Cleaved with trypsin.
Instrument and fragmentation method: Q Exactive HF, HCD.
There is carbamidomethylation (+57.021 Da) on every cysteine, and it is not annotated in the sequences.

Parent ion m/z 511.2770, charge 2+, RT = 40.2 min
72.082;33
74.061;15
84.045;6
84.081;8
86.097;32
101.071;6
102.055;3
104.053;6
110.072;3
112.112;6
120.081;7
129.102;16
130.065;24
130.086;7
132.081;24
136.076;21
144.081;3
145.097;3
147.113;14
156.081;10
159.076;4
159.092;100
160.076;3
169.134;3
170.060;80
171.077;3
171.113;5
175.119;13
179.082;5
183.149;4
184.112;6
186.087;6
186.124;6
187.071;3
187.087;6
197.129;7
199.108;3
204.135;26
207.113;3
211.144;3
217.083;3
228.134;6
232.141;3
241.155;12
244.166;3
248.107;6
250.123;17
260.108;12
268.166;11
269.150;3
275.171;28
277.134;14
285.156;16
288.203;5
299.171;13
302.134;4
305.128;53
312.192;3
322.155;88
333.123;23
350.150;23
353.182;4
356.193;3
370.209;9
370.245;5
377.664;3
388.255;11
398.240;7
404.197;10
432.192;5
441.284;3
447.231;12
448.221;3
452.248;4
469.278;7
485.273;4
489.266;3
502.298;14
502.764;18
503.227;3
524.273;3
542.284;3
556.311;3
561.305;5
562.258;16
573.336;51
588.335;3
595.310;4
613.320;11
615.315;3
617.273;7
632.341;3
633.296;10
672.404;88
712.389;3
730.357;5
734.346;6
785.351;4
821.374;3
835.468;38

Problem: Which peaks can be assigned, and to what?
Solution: y1 (147.113); y2 (204.135); y3 (275.171); y4 (388.255); y5 (502.298); y6 (573.336); y7 (672.404); y8 (835.468); b2 (350.150); y1-H2O (129.102); y1-NH3 (130.086); y2-H2O (186.124); y4-H2O (370.245); y5-NH3 (485.273); y6-NH3 (556.311); b5-NH3 (617.273); b6-NH3 (730.357); a2 (322.155); parent-NH3^2 (502.764); int VA (171.113); int AN (186.087); int NL (228.134); int VAN (285.156); int ANL (299.171); int NLAG (356.193); int ANLA (370.209); int VANL (398.240); int YVAN (448.221); immonium V (72.082); immonium K-NH3 (84.081); immonium L/I (86.097); immonium Y (136.076); immonium W (159.092)

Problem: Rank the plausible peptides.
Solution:
  WYVANLAGK	99%